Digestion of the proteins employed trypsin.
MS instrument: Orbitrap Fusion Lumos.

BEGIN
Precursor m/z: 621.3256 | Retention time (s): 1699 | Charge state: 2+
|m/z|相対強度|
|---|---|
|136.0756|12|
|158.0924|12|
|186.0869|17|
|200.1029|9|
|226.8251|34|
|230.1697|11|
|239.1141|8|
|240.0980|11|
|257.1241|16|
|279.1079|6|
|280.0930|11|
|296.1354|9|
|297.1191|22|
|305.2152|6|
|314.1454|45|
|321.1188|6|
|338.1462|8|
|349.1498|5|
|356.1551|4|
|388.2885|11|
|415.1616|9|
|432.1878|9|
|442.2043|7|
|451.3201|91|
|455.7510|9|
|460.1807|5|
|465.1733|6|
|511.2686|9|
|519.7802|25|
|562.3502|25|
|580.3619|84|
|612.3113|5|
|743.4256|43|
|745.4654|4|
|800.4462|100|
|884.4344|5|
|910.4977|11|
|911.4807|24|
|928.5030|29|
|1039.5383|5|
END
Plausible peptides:
- NAQQGYEK[TMTpro] (confidence 99%)
Molecular formula: C47[13C]7H85N13[15N]2O18
Intensity explained: 79%
Bonds covered: 6 of 7
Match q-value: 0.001
Annotated peaks:
  451.32 y1
  580.36 y2
  743.43 y3
  800.45 y4
  928.50 y5
  186.09 b2
  314.15 b3
  442.20 b4
  562.35 y2-H2O
  910.50 y5-H2O
  911.48 y5-NH3
  455.75 y5-H2O++
  1039.54 y6-NH3
  519.78 y6-H2O++
  296.14 b3-H2O
  297.12 b3-NH3
  158.09 a2
  200.10 internal AQ
  257.12 internal QQ
  349.15 internal QGY
  136.08 imm. Y
  305.22 whole tag